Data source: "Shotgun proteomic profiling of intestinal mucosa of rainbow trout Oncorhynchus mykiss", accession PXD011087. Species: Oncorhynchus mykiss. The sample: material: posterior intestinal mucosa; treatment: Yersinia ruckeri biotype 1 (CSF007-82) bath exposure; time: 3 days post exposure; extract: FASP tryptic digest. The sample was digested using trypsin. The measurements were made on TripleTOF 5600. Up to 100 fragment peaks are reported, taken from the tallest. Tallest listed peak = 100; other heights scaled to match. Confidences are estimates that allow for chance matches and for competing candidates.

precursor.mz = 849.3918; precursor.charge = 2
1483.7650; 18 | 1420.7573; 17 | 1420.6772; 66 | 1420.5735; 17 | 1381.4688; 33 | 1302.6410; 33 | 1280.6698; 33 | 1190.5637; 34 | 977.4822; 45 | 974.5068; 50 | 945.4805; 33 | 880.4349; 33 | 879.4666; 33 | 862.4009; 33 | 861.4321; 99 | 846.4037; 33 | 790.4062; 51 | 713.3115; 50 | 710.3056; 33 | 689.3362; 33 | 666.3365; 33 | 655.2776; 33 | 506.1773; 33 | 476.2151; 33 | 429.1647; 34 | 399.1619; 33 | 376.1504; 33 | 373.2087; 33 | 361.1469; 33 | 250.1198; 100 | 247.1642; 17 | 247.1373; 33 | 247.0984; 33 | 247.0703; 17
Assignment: NYTEESIATDNEAIK
Estimated confidence: fairly high
Lower-ranked matches: none in contention
Monoisotopic mass: 1696.7792 Da | Bonds covered: 5 of 14 | Protein: Proteasome subunit alpha type (LOC110521740, W5S0E4) | Location: 177-191 | Organism: Oncorhynchus mykiss | Order not fixed by the main ion series: N1-Y2, T3-S6, D10-K15
Labelled peaks: a2 250.1198, b3-18 361.1469, internal SIAT 373.2087, y6 689.3362, y7 790.4062, y8 861.4321, y9 974.5068, b13-18 1420.5735, y13 1420.6772